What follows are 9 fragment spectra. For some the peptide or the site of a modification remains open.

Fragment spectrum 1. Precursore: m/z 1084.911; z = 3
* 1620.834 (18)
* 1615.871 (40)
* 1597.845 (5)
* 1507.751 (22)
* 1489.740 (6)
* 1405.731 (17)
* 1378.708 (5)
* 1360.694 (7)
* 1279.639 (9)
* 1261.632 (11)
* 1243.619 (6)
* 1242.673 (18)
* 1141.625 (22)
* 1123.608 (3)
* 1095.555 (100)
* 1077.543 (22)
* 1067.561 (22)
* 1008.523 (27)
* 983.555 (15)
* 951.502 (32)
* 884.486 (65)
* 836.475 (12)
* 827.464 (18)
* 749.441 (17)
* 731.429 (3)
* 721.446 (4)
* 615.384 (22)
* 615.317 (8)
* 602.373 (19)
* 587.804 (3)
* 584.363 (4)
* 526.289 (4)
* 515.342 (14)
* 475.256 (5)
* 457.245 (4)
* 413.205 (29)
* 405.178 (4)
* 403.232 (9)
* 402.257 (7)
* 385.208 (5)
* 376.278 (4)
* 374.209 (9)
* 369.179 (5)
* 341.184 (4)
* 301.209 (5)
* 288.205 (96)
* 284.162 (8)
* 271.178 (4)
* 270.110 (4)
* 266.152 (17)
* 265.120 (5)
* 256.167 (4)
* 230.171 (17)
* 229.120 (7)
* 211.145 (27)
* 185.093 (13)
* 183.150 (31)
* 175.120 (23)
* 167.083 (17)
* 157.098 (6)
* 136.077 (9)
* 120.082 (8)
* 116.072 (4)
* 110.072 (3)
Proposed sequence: no reliable match
Neutral mass: 3251.711 Da

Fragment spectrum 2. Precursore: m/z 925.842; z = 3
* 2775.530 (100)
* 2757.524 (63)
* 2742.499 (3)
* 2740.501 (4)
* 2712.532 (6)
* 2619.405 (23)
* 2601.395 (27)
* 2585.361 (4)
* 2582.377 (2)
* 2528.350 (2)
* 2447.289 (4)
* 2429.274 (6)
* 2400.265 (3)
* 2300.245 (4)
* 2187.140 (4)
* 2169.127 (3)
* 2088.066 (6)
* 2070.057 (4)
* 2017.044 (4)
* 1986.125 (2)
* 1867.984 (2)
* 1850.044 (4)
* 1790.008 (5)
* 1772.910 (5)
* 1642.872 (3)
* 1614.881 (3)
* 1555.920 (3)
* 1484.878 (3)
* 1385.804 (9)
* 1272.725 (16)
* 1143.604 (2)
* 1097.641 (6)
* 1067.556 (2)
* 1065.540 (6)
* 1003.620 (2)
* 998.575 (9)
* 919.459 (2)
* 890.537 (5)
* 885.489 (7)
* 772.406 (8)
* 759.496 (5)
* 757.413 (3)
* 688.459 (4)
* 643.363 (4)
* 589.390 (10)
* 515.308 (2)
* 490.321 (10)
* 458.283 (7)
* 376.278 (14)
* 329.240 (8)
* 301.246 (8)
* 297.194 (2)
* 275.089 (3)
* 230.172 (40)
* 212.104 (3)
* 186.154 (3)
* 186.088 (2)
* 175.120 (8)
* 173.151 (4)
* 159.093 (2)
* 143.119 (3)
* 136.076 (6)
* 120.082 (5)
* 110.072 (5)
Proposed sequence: no confident match
Neutral mass: 2774.504 Da

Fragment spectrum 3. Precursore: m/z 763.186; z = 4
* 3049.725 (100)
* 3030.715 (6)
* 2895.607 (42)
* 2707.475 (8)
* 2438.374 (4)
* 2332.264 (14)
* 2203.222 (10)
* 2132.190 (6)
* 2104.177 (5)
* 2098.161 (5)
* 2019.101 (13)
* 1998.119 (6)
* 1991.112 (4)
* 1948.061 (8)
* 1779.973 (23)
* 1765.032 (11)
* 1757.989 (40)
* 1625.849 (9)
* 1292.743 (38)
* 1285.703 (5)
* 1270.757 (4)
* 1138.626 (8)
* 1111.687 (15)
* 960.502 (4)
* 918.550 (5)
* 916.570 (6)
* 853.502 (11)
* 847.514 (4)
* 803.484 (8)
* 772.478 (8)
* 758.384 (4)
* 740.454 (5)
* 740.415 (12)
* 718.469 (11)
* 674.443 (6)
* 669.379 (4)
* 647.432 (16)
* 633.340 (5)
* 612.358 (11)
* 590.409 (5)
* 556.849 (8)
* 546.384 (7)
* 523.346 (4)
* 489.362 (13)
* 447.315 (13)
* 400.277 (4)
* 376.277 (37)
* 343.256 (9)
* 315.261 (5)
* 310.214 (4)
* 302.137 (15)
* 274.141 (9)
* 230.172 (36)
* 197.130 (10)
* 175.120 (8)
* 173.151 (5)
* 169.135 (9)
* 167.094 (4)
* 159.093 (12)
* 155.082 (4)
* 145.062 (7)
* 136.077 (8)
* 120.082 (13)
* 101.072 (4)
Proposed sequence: no confident match
Neutral mass: 3048.715 Da

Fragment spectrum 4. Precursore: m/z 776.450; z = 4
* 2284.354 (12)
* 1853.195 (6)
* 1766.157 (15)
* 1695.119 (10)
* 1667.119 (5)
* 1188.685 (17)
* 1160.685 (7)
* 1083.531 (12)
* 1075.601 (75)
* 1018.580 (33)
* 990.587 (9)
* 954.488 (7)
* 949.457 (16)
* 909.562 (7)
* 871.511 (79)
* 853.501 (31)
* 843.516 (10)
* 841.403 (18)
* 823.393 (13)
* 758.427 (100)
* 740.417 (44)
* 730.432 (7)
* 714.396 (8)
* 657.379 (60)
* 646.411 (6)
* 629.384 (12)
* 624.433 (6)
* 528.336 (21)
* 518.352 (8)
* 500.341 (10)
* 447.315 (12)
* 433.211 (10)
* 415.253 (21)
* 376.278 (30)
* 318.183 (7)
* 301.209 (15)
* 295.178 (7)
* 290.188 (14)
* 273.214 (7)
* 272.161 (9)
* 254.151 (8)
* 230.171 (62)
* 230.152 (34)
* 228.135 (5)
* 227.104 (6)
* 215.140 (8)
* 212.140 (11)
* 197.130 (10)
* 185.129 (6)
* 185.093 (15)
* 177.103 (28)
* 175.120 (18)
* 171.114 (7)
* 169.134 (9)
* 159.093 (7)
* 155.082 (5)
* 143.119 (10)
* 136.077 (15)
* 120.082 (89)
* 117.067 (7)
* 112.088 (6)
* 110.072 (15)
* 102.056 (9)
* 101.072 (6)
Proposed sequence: no reliable match
Neutral mass: 3101.771 Da

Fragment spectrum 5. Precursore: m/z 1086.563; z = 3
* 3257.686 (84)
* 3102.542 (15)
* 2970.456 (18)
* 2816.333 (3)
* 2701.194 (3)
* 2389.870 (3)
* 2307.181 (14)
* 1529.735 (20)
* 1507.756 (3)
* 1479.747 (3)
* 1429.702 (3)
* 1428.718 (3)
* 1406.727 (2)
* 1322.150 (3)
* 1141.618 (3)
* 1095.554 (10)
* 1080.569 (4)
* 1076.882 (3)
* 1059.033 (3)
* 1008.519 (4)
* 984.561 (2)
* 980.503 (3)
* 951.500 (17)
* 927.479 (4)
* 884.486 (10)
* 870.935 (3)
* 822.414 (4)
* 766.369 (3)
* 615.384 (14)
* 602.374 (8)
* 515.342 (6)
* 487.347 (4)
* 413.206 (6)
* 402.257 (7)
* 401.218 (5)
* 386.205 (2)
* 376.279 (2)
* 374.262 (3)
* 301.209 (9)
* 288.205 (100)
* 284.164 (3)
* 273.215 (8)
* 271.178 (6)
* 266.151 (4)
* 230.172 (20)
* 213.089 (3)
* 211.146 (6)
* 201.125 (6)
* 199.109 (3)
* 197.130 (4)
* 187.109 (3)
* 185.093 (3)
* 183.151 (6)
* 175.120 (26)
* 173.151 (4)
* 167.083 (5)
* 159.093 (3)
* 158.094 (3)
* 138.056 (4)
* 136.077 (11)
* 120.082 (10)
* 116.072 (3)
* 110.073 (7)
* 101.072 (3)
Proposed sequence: unknown
Neutral mass: 3256.667 Da

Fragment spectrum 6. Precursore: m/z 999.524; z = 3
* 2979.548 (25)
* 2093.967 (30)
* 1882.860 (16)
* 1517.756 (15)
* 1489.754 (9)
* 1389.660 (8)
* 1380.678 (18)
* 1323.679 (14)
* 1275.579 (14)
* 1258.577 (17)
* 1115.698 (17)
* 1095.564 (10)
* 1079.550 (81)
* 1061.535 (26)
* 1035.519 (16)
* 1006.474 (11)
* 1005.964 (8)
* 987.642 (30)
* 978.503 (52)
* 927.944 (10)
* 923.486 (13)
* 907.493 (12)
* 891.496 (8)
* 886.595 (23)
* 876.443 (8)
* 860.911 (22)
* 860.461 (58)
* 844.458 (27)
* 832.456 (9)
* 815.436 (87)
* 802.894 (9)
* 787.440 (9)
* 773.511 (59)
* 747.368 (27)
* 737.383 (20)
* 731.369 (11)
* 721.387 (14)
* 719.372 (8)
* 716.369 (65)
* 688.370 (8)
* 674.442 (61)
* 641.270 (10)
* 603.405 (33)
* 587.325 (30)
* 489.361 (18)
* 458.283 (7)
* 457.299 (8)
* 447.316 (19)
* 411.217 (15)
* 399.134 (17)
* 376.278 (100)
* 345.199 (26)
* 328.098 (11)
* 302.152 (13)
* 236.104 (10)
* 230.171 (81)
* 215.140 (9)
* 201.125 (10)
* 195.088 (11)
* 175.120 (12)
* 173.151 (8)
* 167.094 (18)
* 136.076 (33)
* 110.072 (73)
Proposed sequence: no reliable match
Neutral mass: 2995.550 Da

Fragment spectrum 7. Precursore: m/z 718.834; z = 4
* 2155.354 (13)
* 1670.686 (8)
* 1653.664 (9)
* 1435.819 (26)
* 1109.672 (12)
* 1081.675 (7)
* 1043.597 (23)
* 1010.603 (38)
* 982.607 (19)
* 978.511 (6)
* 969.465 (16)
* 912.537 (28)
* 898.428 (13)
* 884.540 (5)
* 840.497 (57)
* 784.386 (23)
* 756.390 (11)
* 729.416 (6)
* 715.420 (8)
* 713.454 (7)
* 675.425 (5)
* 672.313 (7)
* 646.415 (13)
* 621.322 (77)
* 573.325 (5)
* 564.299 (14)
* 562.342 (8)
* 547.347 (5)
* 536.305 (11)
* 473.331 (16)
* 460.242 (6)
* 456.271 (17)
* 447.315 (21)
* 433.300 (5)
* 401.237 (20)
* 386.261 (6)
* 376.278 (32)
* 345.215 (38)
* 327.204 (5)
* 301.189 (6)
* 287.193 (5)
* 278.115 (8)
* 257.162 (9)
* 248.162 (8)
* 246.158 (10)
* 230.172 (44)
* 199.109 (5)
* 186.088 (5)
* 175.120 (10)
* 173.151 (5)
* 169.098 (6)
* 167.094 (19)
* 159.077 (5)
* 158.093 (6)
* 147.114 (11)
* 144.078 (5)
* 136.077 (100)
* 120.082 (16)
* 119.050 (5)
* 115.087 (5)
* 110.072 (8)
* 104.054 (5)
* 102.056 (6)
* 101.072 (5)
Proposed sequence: none found
Neutral mass: 2871.307 Da

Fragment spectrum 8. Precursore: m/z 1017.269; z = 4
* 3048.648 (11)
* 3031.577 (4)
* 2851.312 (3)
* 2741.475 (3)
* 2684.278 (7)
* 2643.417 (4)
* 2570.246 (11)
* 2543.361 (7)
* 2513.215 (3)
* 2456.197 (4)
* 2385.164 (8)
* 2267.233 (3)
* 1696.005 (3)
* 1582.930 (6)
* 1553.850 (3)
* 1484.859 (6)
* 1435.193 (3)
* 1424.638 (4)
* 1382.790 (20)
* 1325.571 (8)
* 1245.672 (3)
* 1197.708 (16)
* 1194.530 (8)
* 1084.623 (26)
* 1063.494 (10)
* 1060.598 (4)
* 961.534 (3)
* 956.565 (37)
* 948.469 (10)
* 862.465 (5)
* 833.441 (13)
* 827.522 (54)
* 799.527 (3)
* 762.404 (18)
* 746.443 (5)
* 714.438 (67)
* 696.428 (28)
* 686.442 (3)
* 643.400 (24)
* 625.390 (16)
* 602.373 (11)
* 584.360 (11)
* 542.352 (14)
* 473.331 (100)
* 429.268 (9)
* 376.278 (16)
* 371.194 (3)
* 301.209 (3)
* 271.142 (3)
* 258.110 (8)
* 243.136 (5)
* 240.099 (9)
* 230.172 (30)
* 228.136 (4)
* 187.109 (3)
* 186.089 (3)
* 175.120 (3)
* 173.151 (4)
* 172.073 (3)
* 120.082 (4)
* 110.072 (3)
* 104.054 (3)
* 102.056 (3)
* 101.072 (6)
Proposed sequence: [+229.1629]-AGALTAIEQLNANGGAGGNK[+229.1629]FEVVMMDDAC[+57.0215]EPK[+229.1629]
Match probability: 0.99
Neutral mass: 4065.047 Da
Peak annotations: 376.278 y1 | 473.331 y2 | 602.373 y3 | 762.404 y4 | 833.441 y5 | 948.469 y6 | 1063.494 y7 | 1194.530 y8 | 1325.571 y9 | 1424.638 y10 | 2385.164 y17 | 2456.197 y18 | 2513.215 y19 | 2570.246 y20 | 2684.278 y21 | 1435.193 y23²⁺ | 301.209 b1 | 429.268 b3 | 542.352 b4 | 643.400 b5 | 714.438 b6 | 827.522 b7 | 956.565 b8 | 1084.623 b9 | 1197.708 b10 | 1382.790 b12 | 1553.850 b14 | 2267.233 b20 | 2543.361 b22 | 2741.475 b24 | 584.360 y3-H2O | 625.390 b5-H2O | 696.428 b6-H2O | 686.442 a6 | 799.527 a7 | 172.073 int(NG) | 186.089 int(NA) | 228.136 int(LN) | 240.099 int(EQ-H2O) | 243.136 int(IE) | 258.110 int(EQ) | 371.194 int(IEQ) | 101.072 Q immonium | 102.056 E immonium | 104.054 M immonium | 120.082 F immonium | 230.172 cleaved tag

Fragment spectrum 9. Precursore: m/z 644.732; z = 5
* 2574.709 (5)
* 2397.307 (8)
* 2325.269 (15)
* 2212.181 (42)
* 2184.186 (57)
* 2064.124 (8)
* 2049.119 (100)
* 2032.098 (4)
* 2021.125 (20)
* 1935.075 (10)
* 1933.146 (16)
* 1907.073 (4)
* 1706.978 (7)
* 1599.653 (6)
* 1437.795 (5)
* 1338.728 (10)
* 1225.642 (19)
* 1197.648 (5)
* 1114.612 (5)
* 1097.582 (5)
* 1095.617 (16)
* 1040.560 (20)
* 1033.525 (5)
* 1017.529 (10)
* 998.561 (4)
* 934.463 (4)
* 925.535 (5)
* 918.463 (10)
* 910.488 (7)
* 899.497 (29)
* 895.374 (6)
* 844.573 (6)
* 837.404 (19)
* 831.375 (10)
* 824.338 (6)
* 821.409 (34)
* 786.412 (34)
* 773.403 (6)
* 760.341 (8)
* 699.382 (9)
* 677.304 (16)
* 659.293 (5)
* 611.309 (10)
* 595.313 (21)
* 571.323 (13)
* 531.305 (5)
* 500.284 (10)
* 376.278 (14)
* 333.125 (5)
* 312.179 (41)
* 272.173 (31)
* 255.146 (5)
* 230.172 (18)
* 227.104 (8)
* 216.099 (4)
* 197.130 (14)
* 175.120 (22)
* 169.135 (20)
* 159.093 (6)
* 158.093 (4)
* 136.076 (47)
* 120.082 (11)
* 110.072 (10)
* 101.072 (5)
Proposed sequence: [+229.1629]-DRPVVEDGQIVIRPMNYLAM[+15.9949]SYDHR
Match probability: 0.99
Neutral mass: 3218.624 Da
Peak annotations: 175.120 y1 | 312.179 y2 | 677.304 y5 | 824.338 y6 | 895.374 y7 | 925.535 b6 | 1040.560 b7 | 1097.582 b8 | 1225.642 b9 | 1338.728 b10 | 1437.795 b11 | 1706.978 b13 | 1935.075 b15 | 2049.119 b16 | 2212.181 b17 | 2325.269 b18 | 158.093 y1-NH3 | 659.293 y5-H2O | 760.341 y6-CH4SO | 831.375 y7-CH4SO | 2032.098 b16-NH3 | 1197.648 a9 | 1907.073 a15 | 2021.125 a16 | 2184.186 a17 | 169.135 int(PV-CO) | 197.130 int(PV) | 101.072 Q immonium | 110.072 H immonium | 136.076 Y immonium | 230.172 cleaved tag

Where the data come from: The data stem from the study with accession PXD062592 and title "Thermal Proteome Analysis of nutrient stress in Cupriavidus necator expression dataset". Material from Cupriavidus necator H16 was analysed. The enzyme used for digestion was trypsin. Spectrometer: Q Exactive. Peaks come from MaxQuant's processed lists, in which most multiply charged fragments are given as 1+.